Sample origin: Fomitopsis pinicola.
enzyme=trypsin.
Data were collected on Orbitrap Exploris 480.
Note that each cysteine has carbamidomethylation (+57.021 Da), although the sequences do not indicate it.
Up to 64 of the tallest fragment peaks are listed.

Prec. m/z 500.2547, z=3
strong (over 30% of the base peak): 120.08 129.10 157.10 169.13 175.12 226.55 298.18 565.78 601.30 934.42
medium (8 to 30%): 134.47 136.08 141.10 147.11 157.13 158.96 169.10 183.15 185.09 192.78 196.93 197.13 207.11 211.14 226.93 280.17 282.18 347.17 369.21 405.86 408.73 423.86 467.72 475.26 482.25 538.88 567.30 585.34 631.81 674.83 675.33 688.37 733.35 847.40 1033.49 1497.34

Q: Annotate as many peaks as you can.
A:
y1+	175.12
y3+	347.17
y4+	475.26
y6+	733.35
y7+	847.40
y8+	934.42
y8++	467.72
y9+	1033.49
y10++	565.78
y11++	601.30
b2+	185.09
b3+	298.18
b4+	369.21
b3-H2O+	280.17
a2+	157.10
AP-CO internal	141.10
AP internal	169.10
PV-CO internal	169.13
PL-CO internal	183.15
PV internal	197.13
PL internal	211.14
PLA internal	282.18

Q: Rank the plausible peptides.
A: SPLAPVSNEEKGDR 99%